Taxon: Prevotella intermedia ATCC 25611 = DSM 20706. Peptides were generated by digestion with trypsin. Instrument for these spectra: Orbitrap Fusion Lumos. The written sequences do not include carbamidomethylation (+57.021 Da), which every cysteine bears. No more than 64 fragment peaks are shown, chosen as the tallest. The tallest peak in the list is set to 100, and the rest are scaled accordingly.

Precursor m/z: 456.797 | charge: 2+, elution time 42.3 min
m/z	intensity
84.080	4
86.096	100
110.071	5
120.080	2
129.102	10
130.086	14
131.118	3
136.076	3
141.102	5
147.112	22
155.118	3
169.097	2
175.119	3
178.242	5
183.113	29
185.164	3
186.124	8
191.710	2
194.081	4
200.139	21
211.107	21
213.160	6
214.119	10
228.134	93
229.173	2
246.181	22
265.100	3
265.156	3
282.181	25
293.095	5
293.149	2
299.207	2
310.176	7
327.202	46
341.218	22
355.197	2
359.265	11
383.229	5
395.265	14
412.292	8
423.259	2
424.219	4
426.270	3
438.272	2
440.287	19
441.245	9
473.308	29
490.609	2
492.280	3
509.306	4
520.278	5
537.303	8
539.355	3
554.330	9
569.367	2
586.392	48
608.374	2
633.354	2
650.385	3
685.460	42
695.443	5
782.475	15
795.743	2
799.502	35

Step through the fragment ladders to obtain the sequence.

The neutral mass calculated from the precursor m/z 456.797 and charge 2+ is 911.579 Da.

Here is the y series, read from the C-terminus and starting from water plus a proton (19.018):
y1 147.112: +128.094 = K
y2 246.181: +99.069 = V
y3 359.265: +113.084 = L/I
y4 473.308: +114.043 = N
y5 586.392: +113.084 = L/I
y6 685.460: +99.068 = V
y7 799.502: +114.042 = N
What is left from the last y ion to MH+: 113.08 = L/I

b series, reading in from the N-terminus, initial value a proton (1.007):
b2 228.134: +227.127 = a gap, perhaps A + R, or L/I + N, or Q + V
b3 327.202: +99.068 = V
b4 440.287: +113.085 = L/I
b5 554.330: +114.043 = N
MH+ minus water minus the last b ion: 340.25 = a gap, not read here

The peptide that matches is LNVLNLVK, with a calculated mass of 911.580 Da. Telling L from I takes more than these masses.

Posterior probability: 99%
Peak assignments: 147.11 y1, 246.18 y2, 359.27 y3, 473.31 y4, 586.39 y5, 685.46 y6, 799.50 y7, 228.13 b2, 327.20 b3, 440.29 b4, 554.33 b5, 129.10 y1-H2O, 130.09 y1-NH3, 569.37 y5-NH3, 782.48 y7-NH3, 211.11 b2-NH3, 310.18 b3-NH3, 423.26 b4-NH3, 537.30 b5-NH3, 650.39 b6-NH3, 200.14 a2, 299.21 a3, 412.29 a4, 185.16 int. VL-CO, 186.12 int. NV-CO, 213.16 int. VL, 214.12 int. NV, 341.22 int. LNL, 441.25 int. NVLN, 84.08 imm K-NH3, 86.10 imm L/I